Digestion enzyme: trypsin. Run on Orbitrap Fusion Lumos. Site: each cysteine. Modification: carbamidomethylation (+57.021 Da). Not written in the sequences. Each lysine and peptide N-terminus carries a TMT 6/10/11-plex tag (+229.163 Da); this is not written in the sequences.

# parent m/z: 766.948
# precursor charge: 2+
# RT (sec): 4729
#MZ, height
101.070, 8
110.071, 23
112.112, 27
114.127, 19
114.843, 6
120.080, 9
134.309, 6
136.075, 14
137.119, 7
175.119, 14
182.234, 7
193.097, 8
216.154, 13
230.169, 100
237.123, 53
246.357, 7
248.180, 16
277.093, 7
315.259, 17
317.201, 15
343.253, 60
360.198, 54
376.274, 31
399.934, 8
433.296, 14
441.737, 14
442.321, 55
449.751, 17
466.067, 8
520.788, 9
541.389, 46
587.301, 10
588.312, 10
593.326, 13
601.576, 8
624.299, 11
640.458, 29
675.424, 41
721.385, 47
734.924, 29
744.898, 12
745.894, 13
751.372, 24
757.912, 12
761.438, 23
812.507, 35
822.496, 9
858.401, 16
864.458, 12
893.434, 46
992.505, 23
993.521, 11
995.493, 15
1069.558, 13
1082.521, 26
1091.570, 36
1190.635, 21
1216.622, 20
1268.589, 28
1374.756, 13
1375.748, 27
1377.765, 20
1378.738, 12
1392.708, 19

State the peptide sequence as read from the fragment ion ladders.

Since the precursor at m/z 766.948 has charge 2+, its neutral mass is 1531.881 Da.

From the C-terminus, the y series, with water plus one proton (19.018) as its origin:
y1 376.274: +357.256 = K(+229.16)
y2 433.296: +57.022 = G
y3 593.326: +160.030 = C(+57.02)
y ion 721.385: +128.059 = possibly Q, or A + G
y ion 893.434: +172.049 = possibly D + G
y ion 992.505: +99.071 = V
y ion 1091.570: +99.065 = V
y ion 1190.635: +99.065 = V
From the final y ion to the full peptide (MH+): 342.25 = L/I with the terminal +229.16

b ions, from the N-terminus, starting at a proton (1.007):
b1 343.253: +342.246 = L/I with the terminal +229.16
b2 442.321: +99.068 = V
b3 541.389: +99.068 = V
b4 640.458: +99.069 = V
b6 812.507: +172.049 = possibly D + G

What the steps support is LVVV<172.049><128.059>CGK; they leave the rest open. Mass does not tell L from I, so L stands for either.

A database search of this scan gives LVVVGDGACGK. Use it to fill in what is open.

The gap of 172.049 is GD, calculated 172.048.
The gap of 128.059 is GA, calculated 128.059.
Total: 1531.880 Da calculated, 1531.881 Da from the precursor.

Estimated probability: 99%
Peak annotations: intact tag at 230.169 | b1 at 343.253 | b2 at 442.321 | y5 at 721.385 | b3 at 541.389 | y7 at 893.434 | y9 at 1091.570 | b6 at 812.507 | y1 at 376.274 | b4 at 640.458 | y8 at 992.505 | y10 at 1190.635 | a1 at 315.259 | y2 at 433.296 | y3 at 593.326